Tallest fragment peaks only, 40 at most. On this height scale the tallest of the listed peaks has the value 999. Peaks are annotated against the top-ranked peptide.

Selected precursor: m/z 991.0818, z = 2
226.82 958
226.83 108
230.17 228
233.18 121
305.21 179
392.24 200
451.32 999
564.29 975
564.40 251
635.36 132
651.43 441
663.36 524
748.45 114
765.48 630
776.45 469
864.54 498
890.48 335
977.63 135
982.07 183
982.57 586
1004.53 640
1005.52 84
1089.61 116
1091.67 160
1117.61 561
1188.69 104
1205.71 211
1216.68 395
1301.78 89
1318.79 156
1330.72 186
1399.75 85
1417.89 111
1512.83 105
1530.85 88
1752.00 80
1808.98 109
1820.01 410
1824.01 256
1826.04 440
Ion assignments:
451.32: y1 +K[TMTpro]
564.40: y2 +I
651.43: y3 +S
765.48: y4 +N
864.54: y5 +V
977.63: y6 +I
1091.67: y7 +N
1205.71: y8 +N
1318.79: y9 +L
392.24: b1 +[TMTpro]-S
564.29: b3 +GD
663.36: b4 +V
776.45: b5 +L
890.48: b6 +N
1004.53: b7 +N
1117.61: b8 +I
1216.68: b9 +V
1330.72: b10 +N
1530.85: b12 +SI
748.45: y4-NH3
1188.69: y8-NH3
1301.78: y9-NH3
1399.75: b11-H2O
1512.83: b12-H2O
635.36: a4
1089.61: a8
982.07: prec-H2O++
982.57: prec-NH3++
305.21: tag ion
Candidate: [TMTpro]-SGDVLNNIVNSIK[TMTpro]
Confidence in the match: 99%
Modified residues: a TMTpro tag on the N-terminus and a TMTpro tag on K13; Formula: C74[13C]14H151N19[15N]4O27; Theoretical neutral mass: 1980.1501 Da; Precursor error: -0.5 ppm; Taxon: Bdellovibrio bacteriovorus; Precursor neutral mass: 1980.149 Da; Residues the ladder does not order: G2-D3

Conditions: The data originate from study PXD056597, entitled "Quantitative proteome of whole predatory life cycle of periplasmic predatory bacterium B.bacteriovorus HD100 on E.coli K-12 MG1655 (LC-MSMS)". Source organism: Bdellovibrio bacteriovorus HD100. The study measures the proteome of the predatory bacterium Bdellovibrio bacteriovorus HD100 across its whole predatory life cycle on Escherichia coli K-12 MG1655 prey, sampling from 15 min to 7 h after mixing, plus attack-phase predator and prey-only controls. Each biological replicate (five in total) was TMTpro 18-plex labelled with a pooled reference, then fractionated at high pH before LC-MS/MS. Recorded for this sample: strain: HD100 and K-12 MG1655; material: cell pellet; genotype: wild type; medium: Ca/HEPES buffer. The protease here was trypsin. Which instrument? Orbitrap Fusion Lumos.